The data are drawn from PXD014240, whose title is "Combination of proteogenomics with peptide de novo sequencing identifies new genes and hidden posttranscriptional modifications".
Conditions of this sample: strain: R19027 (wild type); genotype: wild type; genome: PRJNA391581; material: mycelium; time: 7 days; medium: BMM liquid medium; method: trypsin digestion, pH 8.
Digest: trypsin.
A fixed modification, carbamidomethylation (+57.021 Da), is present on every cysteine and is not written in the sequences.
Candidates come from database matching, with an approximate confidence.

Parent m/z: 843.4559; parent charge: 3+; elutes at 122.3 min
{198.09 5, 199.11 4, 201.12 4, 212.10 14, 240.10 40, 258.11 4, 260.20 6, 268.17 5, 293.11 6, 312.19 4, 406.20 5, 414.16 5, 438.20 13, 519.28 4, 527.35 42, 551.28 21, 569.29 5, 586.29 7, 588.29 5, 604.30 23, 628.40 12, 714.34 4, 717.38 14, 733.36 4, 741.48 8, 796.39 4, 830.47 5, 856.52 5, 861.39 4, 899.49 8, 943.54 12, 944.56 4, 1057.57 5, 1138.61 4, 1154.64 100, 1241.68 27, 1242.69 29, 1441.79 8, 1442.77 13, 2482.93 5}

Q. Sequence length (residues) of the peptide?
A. 23 residues in total.

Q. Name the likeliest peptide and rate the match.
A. (+42.01)-SQPTLYEILSLSPNSDLTPAVIK
Confidence: 99%
Alternative assignments: n/a

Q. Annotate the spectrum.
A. 260.20 y2, 527.35 y5, 628.40 y6, 741.48 y7, 856.52 y8, 943.54 y9, 1057.57 y10, 1154.64 y11, 1241.68 y12, 1441.79 y14, 258.11 b2, 569.29 b5, 861.39 b7, 240.10 b2-H2O, 438.20 b4-H2O, 551.28 b5-H2O, 714.34 b6-H2O, 199.11 internal-PT, 201.12 internal-LS, 212.10 internal-PN, 268.17 internal-PAV, 293.11 internal-YE, 312.19 internal-PTL, 406.20 internal-LYE, 414.16 internal-PNSD, 604.30 internal-PTLYE, 717.38 internal-PTLYEI, 1242.69 y12 isotope